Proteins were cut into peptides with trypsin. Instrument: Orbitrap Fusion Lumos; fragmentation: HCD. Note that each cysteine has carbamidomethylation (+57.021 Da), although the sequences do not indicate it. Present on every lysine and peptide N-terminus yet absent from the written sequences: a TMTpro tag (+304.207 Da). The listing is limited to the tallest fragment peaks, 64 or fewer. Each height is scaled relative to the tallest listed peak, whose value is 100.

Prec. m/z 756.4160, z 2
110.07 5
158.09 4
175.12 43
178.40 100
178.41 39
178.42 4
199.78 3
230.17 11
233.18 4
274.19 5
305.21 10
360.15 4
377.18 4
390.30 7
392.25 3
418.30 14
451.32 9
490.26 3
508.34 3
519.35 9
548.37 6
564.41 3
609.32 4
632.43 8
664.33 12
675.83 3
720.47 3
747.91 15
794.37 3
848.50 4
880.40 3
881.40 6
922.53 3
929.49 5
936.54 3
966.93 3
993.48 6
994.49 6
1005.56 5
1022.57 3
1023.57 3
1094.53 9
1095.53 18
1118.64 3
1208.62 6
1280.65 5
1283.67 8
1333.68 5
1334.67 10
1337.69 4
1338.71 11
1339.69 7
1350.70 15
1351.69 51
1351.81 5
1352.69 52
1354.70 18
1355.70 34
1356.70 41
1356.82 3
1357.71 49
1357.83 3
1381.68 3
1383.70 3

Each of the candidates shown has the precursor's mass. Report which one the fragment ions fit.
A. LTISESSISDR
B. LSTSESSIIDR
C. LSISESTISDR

Answer: A (LTISESSISDR). Matched b and y ions per candidate: 12 for A, 4 for B and 7 for C.

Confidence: 99%
Annotation: 158.09 -> y1-NH3, 175.12 -> y1, 305.21 -> whole tag, 360.15 -> y3-NH3, 377.18 -> y3, 390.30 -> a1, 418.30 -> b1, 490.26 -> y4, 519.35 -> b2, 632.43 -> b3, 664.33 -> y6, 848.50 -> b5, 880.40 -> y8, 993.48 -> y9, 994.49 -> y9 13C, 1022.57 -> b7, 1023.57 -> b7 13C, 1094.53 -> y10